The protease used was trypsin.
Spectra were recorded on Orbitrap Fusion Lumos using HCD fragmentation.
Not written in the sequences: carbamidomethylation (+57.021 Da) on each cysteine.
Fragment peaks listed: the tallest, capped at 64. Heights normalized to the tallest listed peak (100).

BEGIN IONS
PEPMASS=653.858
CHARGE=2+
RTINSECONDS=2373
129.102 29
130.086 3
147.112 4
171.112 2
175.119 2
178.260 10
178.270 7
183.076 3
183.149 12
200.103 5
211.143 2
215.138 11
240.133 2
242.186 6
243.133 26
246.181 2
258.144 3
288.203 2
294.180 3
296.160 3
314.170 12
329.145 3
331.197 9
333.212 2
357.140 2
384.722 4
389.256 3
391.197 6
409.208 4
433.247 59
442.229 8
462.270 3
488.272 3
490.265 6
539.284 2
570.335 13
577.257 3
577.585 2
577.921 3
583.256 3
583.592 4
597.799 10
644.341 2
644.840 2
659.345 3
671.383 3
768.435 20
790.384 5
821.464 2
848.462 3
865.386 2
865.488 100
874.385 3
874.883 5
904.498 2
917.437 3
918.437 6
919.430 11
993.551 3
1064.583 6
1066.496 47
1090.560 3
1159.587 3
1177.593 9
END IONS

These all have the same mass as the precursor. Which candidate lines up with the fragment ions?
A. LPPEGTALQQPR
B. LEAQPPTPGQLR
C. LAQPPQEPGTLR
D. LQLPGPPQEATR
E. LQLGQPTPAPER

LEAQPPTPGQLR, candidate B. b and y ions matched to peaks: 2 for A, 14 for B, 3 for C, 1 for D and 1 for E.

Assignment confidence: secure, 99%
Matched peaks:
865.49 → y8
433.25 → y8++
243.13 → b2
768.44 → y7
570.34 → y5
314.17 → b3
215.14 → a2
442.23 → b4
1064.58 → y10
200.10 → int(AQ)
384.72 → y7++
671.38 → y6
329.15 → int(EAQ)
488.27 → y9-H2O++
993.55 → y9
848.46 → y8-NH3
296.16 → b3-H2O
175.12 → y1
539.28 → b5
288.20 → y2